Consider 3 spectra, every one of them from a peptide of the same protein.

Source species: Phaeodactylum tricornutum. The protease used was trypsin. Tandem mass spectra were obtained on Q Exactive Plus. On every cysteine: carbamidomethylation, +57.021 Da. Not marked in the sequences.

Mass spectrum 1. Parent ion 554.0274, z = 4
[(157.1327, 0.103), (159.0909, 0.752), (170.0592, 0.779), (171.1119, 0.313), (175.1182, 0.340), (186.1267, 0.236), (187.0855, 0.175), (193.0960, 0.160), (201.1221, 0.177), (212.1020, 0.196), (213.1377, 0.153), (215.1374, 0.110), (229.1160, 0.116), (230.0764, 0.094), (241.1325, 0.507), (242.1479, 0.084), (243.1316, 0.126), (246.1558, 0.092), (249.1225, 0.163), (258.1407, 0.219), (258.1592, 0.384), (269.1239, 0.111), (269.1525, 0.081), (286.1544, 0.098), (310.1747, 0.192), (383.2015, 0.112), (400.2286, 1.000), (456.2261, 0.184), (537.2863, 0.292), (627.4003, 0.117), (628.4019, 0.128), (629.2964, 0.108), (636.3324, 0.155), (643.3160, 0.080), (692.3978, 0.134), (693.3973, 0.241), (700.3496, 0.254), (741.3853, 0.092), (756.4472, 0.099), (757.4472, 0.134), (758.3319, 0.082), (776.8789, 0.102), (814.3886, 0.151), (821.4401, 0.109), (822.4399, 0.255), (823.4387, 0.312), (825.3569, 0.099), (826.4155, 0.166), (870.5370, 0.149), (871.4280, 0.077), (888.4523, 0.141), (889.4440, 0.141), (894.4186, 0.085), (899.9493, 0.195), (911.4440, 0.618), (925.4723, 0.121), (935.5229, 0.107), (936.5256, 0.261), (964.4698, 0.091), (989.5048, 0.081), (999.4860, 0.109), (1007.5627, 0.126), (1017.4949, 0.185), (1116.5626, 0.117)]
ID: WVEFVDRELQPNYHPQR - 99%
Peak identities:
- 159.0909: W immonium
- 175.1182: y1
- 258.1592: a2
- 286.1544: b2
- 383.2015: y3-NH3
- 400.2286: y3
- 456.2261: y7^2+
- 537.2863: y4
- 643.3160: y15^3+
- 700.3496: y5
- 776.8789: y12^2+
- 814.3886: y6
- 826.4155: y13^2+
- 894.4186: y7-NH3
- 899.9493: y14^2+
- 911.4440: y7
- 964.4698: y15^2+

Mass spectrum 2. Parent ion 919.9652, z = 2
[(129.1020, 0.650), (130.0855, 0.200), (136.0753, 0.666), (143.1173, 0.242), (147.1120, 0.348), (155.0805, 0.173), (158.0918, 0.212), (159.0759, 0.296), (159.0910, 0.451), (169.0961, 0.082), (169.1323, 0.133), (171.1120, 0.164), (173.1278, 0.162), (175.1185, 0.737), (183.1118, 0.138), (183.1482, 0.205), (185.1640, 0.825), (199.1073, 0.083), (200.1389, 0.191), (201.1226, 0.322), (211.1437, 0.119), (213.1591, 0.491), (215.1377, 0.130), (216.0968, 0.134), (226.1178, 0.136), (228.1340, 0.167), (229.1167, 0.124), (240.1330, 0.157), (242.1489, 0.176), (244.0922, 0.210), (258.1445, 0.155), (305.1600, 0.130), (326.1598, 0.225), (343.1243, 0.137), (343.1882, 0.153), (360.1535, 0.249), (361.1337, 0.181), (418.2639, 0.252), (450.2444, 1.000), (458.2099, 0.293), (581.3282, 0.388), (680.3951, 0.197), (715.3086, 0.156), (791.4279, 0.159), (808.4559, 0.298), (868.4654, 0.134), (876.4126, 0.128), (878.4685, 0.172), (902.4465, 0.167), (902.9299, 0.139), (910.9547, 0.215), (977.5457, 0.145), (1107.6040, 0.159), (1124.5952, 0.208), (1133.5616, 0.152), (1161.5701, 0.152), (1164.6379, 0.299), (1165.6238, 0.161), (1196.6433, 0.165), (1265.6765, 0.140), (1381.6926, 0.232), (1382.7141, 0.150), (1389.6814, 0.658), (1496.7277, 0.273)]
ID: WRDQEFVSIIDQFR - 99%
Peak identities:
- 158.0918: y1-NH3
- 159.0910: W immonium
- 175.1185: y1
- 305.1600: y2-NH3
- 326.1598: b2-NH3
- 343.1882: b2
- 450.2444: y3
- 458.2099: b3
- 715.3086: b5
- 791.4279: y6
- 878.4685: y7
- 910.9547: p-H2O^2+
- 977.5457: y8
- 1107.6040: y9-NH3
- 1124.5952: y9
- 1133.5616: a9
- 1161.5701: b9
- 1381.6926: y11
- 1389.6814: b11
- 1496.7277: y12

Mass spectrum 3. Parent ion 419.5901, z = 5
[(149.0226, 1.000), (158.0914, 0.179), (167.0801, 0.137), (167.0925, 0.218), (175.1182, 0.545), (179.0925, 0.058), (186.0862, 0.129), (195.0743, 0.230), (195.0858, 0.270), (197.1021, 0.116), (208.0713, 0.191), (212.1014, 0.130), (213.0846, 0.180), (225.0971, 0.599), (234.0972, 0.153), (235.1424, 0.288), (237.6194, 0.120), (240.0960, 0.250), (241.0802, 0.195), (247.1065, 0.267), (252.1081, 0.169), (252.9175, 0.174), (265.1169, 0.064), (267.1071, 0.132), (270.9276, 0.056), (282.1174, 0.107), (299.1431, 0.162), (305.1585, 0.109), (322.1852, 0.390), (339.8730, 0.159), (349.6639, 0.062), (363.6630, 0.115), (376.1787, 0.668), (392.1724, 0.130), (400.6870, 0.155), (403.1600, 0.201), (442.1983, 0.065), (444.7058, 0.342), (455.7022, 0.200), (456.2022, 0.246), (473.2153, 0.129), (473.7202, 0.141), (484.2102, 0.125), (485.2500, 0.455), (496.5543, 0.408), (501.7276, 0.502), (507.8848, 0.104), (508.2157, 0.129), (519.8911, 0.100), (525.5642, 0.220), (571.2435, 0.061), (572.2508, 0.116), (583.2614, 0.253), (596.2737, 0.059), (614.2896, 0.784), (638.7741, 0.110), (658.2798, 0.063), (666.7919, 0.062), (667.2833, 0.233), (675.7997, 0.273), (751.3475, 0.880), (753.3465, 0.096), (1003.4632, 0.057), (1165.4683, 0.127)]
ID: QEYVSHGQYGGHHEYFR - 99%
Peak identities:
- 158.0914: y1-NH3
- 167.0925: int(HG-CO)
- 175.1182: y1
- 186.0862: int(GQ)
- 195.0858: int(HG)
- 197.1021: int(SH-CO)
- 225.0971: int(SH)
- 240.0960: b2-H2O
- 241.0802: b2-NH3
- 252.1081: int(GGH)
- 267.1071: int(HE)
- 282.1174: int(SHG)
- 305.1585: y2-NH3
- 322.1852: y2
- 363.6630: b6-H2O^2+
- 376.1787: y5^2+
- 392.1724: b7-H2O^2+
- 403.1600: b3-H2O
- 444.7058: y6^2+
- 456.2022: b8-H2O^2+
- 473.2153: y7^2+
- 473.7202: y7^2+ isotope
- 485.2500: y3
- 496.5543: y12^3+
- 501.7276: y8^2+
- 525.5642: y13^3+
- 583.2614: y9^2+
- 596.2737: y4-H2O
- 614.2896: y4
- 638.7741: y10-NH3^2+
- 666.7919: y11-H2O^2+
- 667.2833: y11-NH3^2+
- 675.7997: y11^2+
- 751.3475: y5

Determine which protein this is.
Uncharacterized protein (PTTT1_LOCUS6283, A0A8J9X0Y9).

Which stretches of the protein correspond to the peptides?
WRDQEFVSIIDQFR (72-85), QEYVSHGQYGGHHEYFR (231-247), WVEFVDRELQPNYHPQR (248-264).

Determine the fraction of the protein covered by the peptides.
The peptides cover 48 of the 276 residues, i.e. 17%.